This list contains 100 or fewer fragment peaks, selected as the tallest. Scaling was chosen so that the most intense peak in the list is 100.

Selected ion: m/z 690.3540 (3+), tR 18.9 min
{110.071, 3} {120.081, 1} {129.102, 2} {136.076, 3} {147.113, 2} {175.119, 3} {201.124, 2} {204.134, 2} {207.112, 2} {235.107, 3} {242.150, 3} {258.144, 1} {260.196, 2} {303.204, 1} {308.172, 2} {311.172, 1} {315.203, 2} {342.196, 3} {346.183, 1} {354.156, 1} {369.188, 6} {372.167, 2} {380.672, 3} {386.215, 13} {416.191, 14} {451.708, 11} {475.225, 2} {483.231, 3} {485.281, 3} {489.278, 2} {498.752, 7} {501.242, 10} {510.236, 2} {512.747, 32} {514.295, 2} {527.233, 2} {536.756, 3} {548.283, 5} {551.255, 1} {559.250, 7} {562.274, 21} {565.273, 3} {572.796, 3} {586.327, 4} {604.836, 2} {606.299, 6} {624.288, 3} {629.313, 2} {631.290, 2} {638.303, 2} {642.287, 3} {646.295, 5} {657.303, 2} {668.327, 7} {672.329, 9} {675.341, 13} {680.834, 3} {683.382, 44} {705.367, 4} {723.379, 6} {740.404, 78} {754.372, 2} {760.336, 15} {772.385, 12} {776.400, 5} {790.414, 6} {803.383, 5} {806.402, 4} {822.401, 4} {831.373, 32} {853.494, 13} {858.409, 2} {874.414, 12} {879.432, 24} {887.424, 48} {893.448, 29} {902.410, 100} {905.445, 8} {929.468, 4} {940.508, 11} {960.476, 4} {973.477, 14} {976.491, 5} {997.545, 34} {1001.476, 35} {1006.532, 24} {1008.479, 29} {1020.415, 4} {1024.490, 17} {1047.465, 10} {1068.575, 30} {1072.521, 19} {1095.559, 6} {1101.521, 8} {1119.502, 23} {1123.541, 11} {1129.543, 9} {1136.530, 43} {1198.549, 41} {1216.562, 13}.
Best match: RPNDYNAAVAGSLGPTVPNR (0.99)
PTMs: none
Error: -2.3 ppm
Bonds covered: 15 of 19
Protein: Splicing factor U2af large subunit (PPAR00522_LOCUS7038, A0A7S0USS5)
Order not shown by the fragments: R1-D4, P18-N19
Assigned peaks: 175.119 = y1, 386.215 = y3, 485.281 = y4, 586.327 = y5, 683.382 = y6, 342.196 = y6 2+, 740.404 = y7, 853.494 = y8, 940.508 = y9, 997.545 = y10, 1068.575 = y11, 483.231 = b4, 646.295 = b5, 760.336 = b6, 380.672 = b6 2+, 831.373 = b7, 416.191 = b7 2+, 902.410 = b8, 451.708 = b8 2+, 1001.476 = b9, 501.242 = b9 2+, 1072.521 = b10, 536.756 = b10 2+, 1129.543 = b11, 565.273 = b11 2+, 1216.562 = b12, 369.188 = y3-NH3, 723.379 = y7-NH3, 1198.549 = b12-H2O, 803.383 = a7, 874.414 = a8, 973.477 = a9, 201.124 = int SL, 258.144 = int GSL, 311.172 = int VPN, 136.076 = Imm-Y
Probable second peptide in the scan: LQQEGFLSEGNR (2+), giving 242.150 = b2, 346.183 = y3, 475.225 = y4, 675.341 = y6, 879.432 = y8, 1008.479 = y9, 1136.530 = y10

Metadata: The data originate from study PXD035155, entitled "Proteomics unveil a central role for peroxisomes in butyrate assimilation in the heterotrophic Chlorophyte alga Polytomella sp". Organism of origin: Polytomella sp. SAG 198.80. Conditions of this sample: strain: SAG 198.80; material: cells; medium: HAP medium with acetate (1 gC/L); time: exponential growth phase. Proteolysis: trypsin. Instrument for these spectra: Q Exactive HF.